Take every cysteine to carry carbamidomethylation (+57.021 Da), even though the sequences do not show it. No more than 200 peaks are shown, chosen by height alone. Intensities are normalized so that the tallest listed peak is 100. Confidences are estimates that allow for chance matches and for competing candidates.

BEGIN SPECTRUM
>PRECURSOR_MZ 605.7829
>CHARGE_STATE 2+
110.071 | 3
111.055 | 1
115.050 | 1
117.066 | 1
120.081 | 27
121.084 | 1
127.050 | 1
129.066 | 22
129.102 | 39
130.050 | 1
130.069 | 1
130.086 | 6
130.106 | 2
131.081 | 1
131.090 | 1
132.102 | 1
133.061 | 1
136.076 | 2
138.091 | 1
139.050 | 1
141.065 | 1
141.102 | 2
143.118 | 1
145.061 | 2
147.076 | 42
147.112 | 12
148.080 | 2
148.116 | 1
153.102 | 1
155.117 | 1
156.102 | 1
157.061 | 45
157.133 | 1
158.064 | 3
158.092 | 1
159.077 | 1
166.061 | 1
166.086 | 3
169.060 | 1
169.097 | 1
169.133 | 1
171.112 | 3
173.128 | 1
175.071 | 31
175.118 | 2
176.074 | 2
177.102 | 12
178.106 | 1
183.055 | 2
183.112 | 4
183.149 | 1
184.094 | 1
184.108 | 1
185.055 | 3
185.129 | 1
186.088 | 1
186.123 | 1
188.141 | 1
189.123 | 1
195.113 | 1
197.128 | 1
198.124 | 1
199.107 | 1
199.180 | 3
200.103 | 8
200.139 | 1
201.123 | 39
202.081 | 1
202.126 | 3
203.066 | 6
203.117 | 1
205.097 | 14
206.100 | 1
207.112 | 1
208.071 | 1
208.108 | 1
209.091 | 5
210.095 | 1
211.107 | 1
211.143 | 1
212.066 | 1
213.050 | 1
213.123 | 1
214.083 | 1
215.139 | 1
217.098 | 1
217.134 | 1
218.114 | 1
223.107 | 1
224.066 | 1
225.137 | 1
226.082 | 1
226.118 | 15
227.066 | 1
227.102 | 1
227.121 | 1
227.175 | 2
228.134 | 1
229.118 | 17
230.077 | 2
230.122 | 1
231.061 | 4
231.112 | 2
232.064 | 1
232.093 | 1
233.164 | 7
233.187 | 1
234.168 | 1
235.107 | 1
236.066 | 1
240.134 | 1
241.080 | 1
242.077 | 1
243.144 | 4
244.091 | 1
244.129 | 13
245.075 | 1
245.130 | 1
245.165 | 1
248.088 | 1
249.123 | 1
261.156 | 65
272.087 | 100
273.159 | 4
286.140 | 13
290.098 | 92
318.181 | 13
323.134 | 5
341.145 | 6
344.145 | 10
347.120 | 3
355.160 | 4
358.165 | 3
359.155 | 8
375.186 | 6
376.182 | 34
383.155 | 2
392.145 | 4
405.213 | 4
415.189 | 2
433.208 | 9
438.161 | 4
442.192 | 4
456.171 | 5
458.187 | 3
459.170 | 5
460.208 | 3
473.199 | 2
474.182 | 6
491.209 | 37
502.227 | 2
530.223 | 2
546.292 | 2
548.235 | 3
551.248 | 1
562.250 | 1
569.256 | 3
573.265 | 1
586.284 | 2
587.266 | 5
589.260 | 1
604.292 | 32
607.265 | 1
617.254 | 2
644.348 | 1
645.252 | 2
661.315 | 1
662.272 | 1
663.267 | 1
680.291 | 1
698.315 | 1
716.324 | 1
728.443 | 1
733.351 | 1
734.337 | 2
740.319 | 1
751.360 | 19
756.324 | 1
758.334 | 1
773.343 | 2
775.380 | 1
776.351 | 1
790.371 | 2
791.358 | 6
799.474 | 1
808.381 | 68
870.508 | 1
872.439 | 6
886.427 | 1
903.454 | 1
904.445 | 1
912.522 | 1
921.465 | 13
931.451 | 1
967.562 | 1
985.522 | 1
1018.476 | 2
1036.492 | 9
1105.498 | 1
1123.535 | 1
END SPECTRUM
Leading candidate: SSDLGFLDDNK
Match probability: 99%
Other contenders: none close
Modifications: none
Monoisotopic mass: 1209.5513 Da
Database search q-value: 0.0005
Observed mass: 1209.551 Da
Order not fixed by the main ion series: F6-L7
Marked peaks:
* 120.081 = F immonium
* 121.084 = F immonium+i
* 129.102 = y(1)-H2O
* 130.086 = y(1)-NH3
* 131.090 = y(1)-NH3+i
* 143.118 = int(LG-CO)
* 147.076 = a(2)
* 147.112 = y(1)
* 148.080 = a(2)+i
* 148.116 = y(1)+i
* 157.061 = b(2)-H2O
* 158.064 = b(2)-H2O+i
* 171.112 = int(LG)
* 175.071 = b(2)
* 176.074 = b(2)+i
* 177.102 = int(GF-CO)
* 178.106 = int(GF-CO)+i
* 185.055 = int(SD-H2O)
* 201.123 = int(DL-CO)
* 202.081 = int(DN-CO)
* 202.126 = int(DL-CO)+i
* 203.066 = int(SD)
* 205.097 = int(GF)
* 206.100 = int(GF)+i
* 229.118 = int(DL)
* 230.077 = int(DN)
* 230.122 = int(DL)+i
* 231.061 = int(DD)
* 232.064 = int(DD)+i
* 243.144 = y(2)-H2O
* 244.129 = y(2)-NH3
* 245.130 = y(2)-NH3+i
* 261.156 = y(2)
* 272.087 = b(3)-H2O
* 286.140 = int(DLG)
* 290.098 = b(3)
* 318.181 = int(LGF)
* 344.145 = int(LDD)
* 359.155 = y(3)-NH3
* 376.182 = y(3)
* 433.208 = int(DLGF)
* 442.192 = b(5)-H2O
* 458.187 = int(LDDN)
* 473.199 = y(4)-H2O
* 474.182 = y(4)-NH3
* 491.209 = y(4)
* 586.284 = y(5)-H2O
* 587.266 = y(5)-NH3
* 589.260 = b(6)-H2O
* 733.351 = y(6)-H2O
* 734.337 = y(6)-NH3
* 751.360 = y(6)
* 790.371 = y(7)-H2O
* 791.358 = y(7)-NH3
* 808.381 = y(7)
* 903.454 = y(8)-H2O
* 904.445 = y(8)-NH3
* 921.465 = y(8)
* 1018.476 = y(9)-H2O
* 1036.492 = y(9)

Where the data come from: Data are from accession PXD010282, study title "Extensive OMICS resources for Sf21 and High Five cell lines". The study covers Spodoptera frugiperda and Trichoplusia ni. Conditions of this sample: strain: Sf21; material: cells; extract: tryptic peptides, high pH reversed-phase prefractionated; method: MaxQuant Andromeda peak list, HCD FTMS. Enzyme used for proteolysis: trypsin. Fragment m/z values are singly charged equivalents where a charge could be assigned, and as recorded otherwise.